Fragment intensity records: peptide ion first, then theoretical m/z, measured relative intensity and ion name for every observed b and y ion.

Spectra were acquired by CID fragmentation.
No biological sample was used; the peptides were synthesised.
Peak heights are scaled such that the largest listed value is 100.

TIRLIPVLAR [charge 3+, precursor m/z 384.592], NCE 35
175.119 2 y1
180.124 1 y3 2+
186.124 1 b3 2+
215.139 1 b2
242.666 1 b4 2+
246.156 4 y2
278.184 100 y5 2+
299.208 57 b5 2+
334.726 1 y6 2+
347.734 17 b6 2+
359.240 18 y3
371.240 1 b3
391.268 1 y7 2+
397.268 12 b7 2+
453.810 5 b8 2+
458.309 5 y4
469.319 4 y8 2+
484.324 4 b4
489.329 1 b9 2+
525.861 1 y9 2+
555.361 48 y5
597.408 37 b5
668.445 1 y6
694.461 1 b6
781.529 1 y7
793.529 1 b7
906.614 1 b8

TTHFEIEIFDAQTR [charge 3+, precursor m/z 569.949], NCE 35
170.584 1 b3 2+
175.119 2 y1
202.616 1 y3 2+
203.103 1 b2
238.135 1 y4 2+
244.119 1 b4 2+
276.167 12 y2
295.648 2 y5 2+
308.640 1 b5 2+
340.162 1 b3
365.182 2 b6 2+
369.182 50 y6 2+
404.225 23 y3
425.725 25 y7 2+
429.703 20 b7 2+
475.262 49 y4
486.245 74 b8 2+
487.230 35 b4
490.246 6 y8 2+
546.788 12 y9 2+
559.779 51 b9 2+
590.289 100 y5
616.273 4 b5
617.293 46 b10 2+
652.812 32 b11 2+
716.841 28 b12 2+
729.357 13 b6
737.358 84 y6
753.373 2 y12 2+
850.442 11 y7
858.399 52 b7
971.483 50 b8
979.484 1 y8
1118.552 3 b9
1233.579 1 b10
1304.616 1 b11

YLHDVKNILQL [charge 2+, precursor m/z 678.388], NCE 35
260.160 8 y2
277.155 1 b2
364.737 1 y6 2+
373.245 4 y3
414.214 13 b3
414.271 13 y7 2+
435.727 1 b7 2+
486.329 1 y4
492.269 3 b8 2+
529.241 9 b4
540.314 100 y9 2+
548.811 13 b9 2+
596.856 3 y10 2+
600.372 5 y5
612.840 92 b10 2+
628.309 23 b5
728.466 12 y6
756.404 3 b6
827.535 9 y7
870.447 2 b7
942.562 18 y8
983.531 17 b8
1079.621 5 y9
1096.615 37 b9
1192.705 1 y10
1224.674 1 b10

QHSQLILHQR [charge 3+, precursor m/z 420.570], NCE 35
152.092 1 y2 2+
175.119 3 y1
177.082 1 b3 2+
220.622 27 y3 2+
241.111 1 b4 2+
266.125 3 b2
277.164 28 y4 2+
297.653 1 b5 2+
303.178 15 y2
333.706 14 y5 2+
353.157 1 b3
354.195 2 b6 2+
390.248 11 y6 2+
410.737 4 b7 2+
440.236 49 y3
454.277 11 y7 2+
479.267 2 b8 2+
481.215 1 b4
497.793 100 y8 2+
543.296 2 b9 2+
553.320 62 y4
566.323 2 y9 2+
594.299 3 b5
666.405 7 y5
707.383 2 b6
779.489 1 y6
820.468 1 b7
907.547 1 y7

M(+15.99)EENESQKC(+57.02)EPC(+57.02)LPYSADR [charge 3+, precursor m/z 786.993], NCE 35
277.085 3 b2
290.146 3 y2
306.143 1 y5 2+
354.669 4 y6 2+
361.183 1 y3
406.128 5 b3
411.211 1 y7 2+
448.215 5 y4
491.227 1 y8 2+
496.703 1 b8 2+
520.171 2 b4
539.753 53 y9 2+
576.718 2 b9 2+
604.274 3 y10 2+
611.278 3 y5
641.240 36 b10 2+
649.213 12 b5
684.290 3 y11 2+
689.766 4 b11 2+
708.331 100 y6
736.245 2 b6
748.337 12 y12 2+
769.781 12 b12 2+
812.366 7 y13 2+
821.415 14 y7
826.323 38 b13 2+
855.882 23 y14 2+
864.304 8 b7
874.850 1 b14 2+
920.404 8 y15 2+
956.382 3 b15 2+
977.425 20 y16 2+
981.446 6 y8
992.399 6 b8
1035.416 1 b17 2+
1041.946 21 y17 2+
1078.499 65 y9
1092.930 1 b18 2+
1152.430 4 b9
1207.541 4 y10
1281.472 39 b10
1367.572 1 y11
1378.525 1 b11
1538.556 1 b12
1651.640 2 b13